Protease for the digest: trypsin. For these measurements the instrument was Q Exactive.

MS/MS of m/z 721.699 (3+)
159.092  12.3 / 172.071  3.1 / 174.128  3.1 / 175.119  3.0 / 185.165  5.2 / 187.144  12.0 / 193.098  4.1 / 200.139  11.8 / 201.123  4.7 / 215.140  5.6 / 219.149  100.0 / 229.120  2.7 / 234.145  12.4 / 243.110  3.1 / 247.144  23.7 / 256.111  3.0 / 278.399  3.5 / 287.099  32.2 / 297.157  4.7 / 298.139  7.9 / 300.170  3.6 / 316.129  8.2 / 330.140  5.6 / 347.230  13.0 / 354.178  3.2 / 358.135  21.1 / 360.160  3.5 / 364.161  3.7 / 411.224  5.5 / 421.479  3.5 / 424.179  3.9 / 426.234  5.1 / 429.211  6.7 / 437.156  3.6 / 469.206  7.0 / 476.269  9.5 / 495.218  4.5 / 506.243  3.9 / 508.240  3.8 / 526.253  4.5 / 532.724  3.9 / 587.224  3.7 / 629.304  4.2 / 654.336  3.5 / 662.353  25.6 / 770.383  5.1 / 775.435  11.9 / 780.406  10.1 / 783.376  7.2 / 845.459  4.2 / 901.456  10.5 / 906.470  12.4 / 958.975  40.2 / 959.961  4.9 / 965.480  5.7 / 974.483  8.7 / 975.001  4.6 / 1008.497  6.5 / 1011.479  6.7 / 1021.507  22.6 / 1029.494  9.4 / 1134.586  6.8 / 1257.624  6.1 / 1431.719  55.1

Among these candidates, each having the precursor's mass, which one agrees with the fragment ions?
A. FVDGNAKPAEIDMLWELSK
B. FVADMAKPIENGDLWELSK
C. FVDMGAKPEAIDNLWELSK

Pick A, FVDGNAKPAEIDMLWELSK.

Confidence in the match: confident
Peak annotations: 234.15: y2; 347.23: y3; 476.27: y4; 662.35: y5; 775.44: y6; 906.47: y7; 1021.51: y8; 1134.59: y9; 1431.72: y12; 780.41: y13++; 901.46: y16++; 958.98: y17++; 1008.50: y18++; 247.14: b2; 1029.49: b10; 1257.62: b12; 629.30: b12++; 965.48: b17++; 1011.48: b10-H2O; 506.24: b10-H2O++; 219.15: a2; 172.07: GN internal; 200.14: AK internal; 201.12: LS internal; 229.12: ID internal; 243.11: GNA internal; 287.10: DGN internal; 298.14: PAE internal; 300.17: LW internal; 316.13: WE internal; 358.14: DGNA internal; 360.16: IDM internal; 411.22: PAEI internal; 426.23: KPAE internal; 429.21: LWE internal; 526.25: PAEID internal; 159.09: imm. W